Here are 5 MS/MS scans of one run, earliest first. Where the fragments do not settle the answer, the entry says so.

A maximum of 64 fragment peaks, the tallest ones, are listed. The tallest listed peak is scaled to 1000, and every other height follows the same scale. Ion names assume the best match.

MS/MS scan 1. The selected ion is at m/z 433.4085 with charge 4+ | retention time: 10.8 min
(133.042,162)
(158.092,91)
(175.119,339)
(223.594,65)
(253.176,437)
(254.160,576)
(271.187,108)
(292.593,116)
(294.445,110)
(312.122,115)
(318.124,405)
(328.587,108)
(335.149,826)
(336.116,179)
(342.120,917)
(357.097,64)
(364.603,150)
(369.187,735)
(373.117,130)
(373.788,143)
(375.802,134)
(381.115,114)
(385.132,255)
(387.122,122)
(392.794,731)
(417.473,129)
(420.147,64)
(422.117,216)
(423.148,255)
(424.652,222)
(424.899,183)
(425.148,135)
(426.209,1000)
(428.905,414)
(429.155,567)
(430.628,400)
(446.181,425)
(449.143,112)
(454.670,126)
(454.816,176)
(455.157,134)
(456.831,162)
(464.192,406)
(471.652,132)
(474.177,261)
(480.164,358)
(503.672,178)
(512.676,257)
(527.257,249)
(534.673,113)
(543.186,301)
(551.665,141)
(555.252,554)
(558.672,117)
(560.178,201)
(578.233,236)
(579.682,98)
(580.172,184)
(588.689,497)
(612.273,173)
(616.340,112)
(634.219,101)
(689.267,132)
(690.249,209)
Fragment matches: 175.119 (y1), 335.149 (y2), 464.192 (y3), 578.233 (y4), 430.628 (y6^2), 480.164 (y7^2), 560.178 (y8^2), 588.689 (y9^2), 254.160 (b2), 369.187 (b3), 426.209 (b4), 555.252 (b5), 612.273 (b6), 512.676 (b9^2), 634.219 (b11^2), 158.092 (y1-17), 318.124 (y2-17), 446.181 (y3-18), 223.594 (y3-18^2), 689.267 (y5-18), 690.249 (y5-17), 422.117 (y6-17^2), 471.652 (y7-17^2), 551.665 (y8-17^2), 579.682 (y9-18^2), 580.172 (y9-17^2), 503.672 (b9-18^2), 527.257 (a5), 428.905 (p-18^4), 429.155 (p-17^4), 133.042 (imm C(cam))
Peptide call: RPDGEGC[Carbamidomethyl]VDENEC[Carbamidomethyl]R with a calcium ion in place of two protons (+37.947 Da) (unlocalised)
Estimated probability: 90%
Close rivals: none found

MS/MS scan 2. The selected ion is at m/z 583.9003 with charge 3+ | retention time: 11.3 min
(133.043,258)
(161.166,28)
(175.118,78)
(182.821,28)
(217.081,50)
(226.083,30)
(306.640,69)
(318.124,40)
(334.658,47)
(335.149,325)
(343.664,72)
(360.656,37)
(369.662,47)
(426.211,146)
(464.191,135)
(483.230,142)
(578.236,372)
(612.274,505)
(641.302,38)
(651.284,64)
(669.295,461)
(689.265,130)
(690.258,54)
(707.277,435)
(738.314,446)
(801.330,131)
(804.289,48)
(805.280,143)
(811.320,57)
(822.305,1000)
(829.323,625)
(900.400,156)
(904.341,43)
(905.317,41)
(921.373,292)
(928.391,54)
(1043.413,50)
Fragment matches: 175.118 (y1), 335.149 (y2), 464.191 (y3), 578.236 (y4), 707.277 (y5), 822.305 (y6), 921.373 (y7), 426.211 (b3), 483.230 (b4), 612.274 (b5), 306.640 (b5^2), 669.295 (b6), 829.323 (b7), 928.391 (b8), 1043.413 (b9), 318.124 (y2-17), 689.265 (y5-18), 804.289 (y6-18), 805.280 (y6-17), 904.341 (y7-17), 651.284 (b6-18), 811.320 (b7-18), 641.302 (a6), 801.330 (a7), 900.400 (a8), 133.043 (imm C(cam))
Peptide call: [Carbamidomethyl]-RPDGEGC[Carbamidomethyl]VDENEC[Carbamidomethyl]R
Estimated probability: 75%
Close rivals: none found

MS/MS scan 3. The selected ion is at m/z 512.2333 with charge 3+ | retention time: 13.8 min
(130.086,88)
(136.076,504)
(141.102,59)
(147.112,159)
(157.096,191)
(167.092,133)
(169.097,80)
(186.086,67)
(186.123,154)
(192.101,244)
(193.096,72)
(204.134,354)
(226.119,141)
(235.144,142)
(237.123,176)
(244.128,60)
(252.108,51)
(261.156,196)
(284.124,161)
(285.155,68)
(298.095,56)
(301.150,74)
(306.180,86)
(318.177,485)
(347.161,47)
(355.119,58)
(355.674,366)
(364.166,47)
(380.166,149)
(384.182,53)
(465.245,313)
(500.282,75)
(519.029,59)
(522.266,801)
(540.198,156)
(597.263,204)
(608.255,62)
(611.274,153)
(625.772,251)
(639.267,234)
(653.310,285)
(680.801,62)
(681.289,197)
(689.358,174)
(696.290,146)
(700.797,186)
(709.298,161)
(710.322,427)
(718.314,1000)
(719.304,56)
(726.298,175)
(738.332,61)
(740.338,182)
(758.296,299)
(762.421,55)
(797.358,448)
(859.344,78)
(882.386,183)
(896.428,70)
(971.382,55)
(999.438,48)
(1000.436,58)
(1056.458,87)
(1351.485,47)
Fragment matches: 204.134 (y1), 318.177 (y2), 465.245 (y3), 522.266 (y4), 653.310 (y5), 710.322 (y6), 797.358 (y7), 896.428 (y8), 1056.458 (y9), 597.263 (y10^2), 625.772 (y11^2), 718.314 (y13^2), 157.096 (b2), 285.155 (b3), 639.267 (b6), 738.332 (b7), 882.386 (b9), 186.123 (y1-18), 301.150 (y2-17), 680.801 (y12-18^2), 681.289 (y12-17^2), 611.274 (a6), 186.086 (int. GQ), 226.119 (int. VSG-18), 244.128 (int. VSG), 298.095 (int. HC[Carbamidomethyl]), 355.119 (int. GHC[Carbamidomethyl]), 380.166 (int. GQGH)
Peptide call: VGQGHC[Carbamidomethyl]VSGMGFNK[Carbamidomethyl]
Estimated probability: 65%
Close rivals: none found

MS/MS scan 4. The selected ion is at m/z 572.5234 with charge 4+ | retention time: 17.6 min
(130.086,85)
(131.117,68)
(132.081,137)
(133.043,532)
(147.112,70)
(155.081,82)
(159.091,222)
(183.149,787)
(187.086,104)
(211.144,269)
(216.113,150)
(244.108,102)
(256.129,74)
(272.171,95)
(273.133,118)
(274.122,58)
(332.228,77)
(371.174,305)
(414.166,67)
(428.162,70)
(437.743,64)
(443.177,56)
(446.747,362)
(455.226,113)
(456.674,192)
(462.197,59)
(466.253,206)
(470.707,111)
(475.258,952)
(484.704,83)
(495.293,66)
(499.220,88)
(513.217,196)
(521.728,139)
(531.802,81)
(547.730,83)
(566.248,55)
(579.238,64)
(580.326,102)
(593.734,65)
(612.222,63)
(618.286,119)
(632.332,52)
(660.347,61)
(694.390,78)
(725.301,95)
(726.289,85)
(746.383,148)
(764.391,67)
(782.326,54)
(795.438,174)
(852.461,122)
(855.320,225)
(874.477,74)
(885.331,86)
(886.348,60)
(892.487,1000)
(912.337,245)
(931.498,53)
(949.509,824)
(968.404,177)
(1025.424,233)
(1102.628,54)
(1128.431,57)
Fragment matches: 147.112 (y1), 332.228 (y2), 495.293 (y3), 694.390 (y5), 795.438 (y6), 852.461 (y7), 949.509 (y8), 475.258 (y8^2), 531.802 (y9^2), 580.326 (y10^2), 660.347 (y11^2), 244.108 (b2), 566.248 (b5), 726.289 (b6), 855.320 (b7), 428.162 (b7^2), 968.404 (b8), 484.704 (b8^2), 1128.431 (b9), 130.086 (y1-17), 931.498 (y8-18), 466.253 (y8-18^2), 216.113 (a2), 273.133 (a3), 256.129 (int. PGT), 371.174 (int. LC[Carbamidomethyl]P), 455.226 (int. PGTAQ), 618.286 (int. PGTAQY), 133.043 (imm C(cam)), 159.091 (imm W)
Peptide call: GWGHQC[Carbamidomethyl]ELC[Carbamidomethyl]PLPGTAQYK[Carbamidomethyl]K
Estimated probability: 90%
Close rivals: none found

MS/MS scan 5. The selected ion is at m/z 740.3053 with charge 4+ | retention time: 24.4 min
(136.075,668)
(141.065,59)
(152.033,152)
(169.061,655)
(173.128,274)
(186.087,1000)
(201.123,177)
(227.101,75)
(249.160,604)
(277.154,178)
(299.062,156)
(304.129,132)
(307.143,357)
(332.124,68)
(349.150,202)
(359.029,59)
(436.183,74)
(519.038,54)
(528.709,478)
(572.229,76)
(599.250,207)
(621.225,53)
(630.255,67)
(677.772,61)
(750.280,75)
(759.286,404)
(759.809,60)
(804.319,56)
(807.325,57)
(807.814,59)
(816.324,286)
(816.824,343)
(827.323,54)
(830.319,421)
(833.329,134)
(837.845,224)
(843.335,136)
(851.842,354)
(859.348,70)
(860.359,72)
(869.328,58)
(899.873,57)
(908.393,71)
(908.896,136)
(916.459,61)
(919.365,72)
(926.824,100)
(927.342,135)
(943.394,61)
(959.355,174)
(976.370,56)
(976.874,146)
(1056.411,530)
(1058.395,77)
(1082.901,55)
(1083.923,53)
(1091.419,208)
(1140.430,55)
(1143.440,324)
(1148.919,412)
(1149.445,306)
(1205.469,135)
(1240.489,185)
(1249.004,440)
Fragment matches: 307.143 (y2), 436.183 (y3), 599.250 (y4), 759.286 (y5), 830.319 (y6), 959.355 (y7), 1056.411 (y8), 528.709 (y8^2), 1143.440 (y9), 572.229 (y9^2), 926.824 (y15^2), 976.370 (y16^2), 1091.419 (y18^2), 1148.919 (y19^2), 1205.469 (y20^2), 1249.004 (y21^2), 186.087 (b2), 349.150 (b3), 1082.901 (y18-17^2), 1140.430 (y19-17^2), 1240.489 (y21-17^2), 169.061 (b2-17), 332.124 (b3-17), 173.128 (int. LS-28), 201.123 (int. LS), 227.101 (int. PE), 249.160 (int. YL-28), 277.154 (int. YL), 750.280 (int. PEAC[Carbamidomethyl]YE), 136.075 (imm Y)
Peptide call: GQYLSLDTEVDEENALSPEAC[Carbamidomethyl]YEC[Carbamidomethyl]K with a calcium ion in place of two protons (+37.947 Da); the site is not settled
Estimated probability: 90%
Close rivals: none found

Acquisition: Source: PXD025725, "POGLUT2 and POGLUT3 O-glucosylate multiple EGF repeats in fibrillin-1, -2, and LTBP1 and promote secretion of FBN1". The biological source of the sample is Homo sapiens. Experimental condition: strain: HEK293T; material: recombinant protein purified from conditioned medium; genotype: wild type; protein: FBN2 C-terminal fragment. The enzyme used for digestion was trypsin. Instrument: Q Exactive; fragmentation: HCD.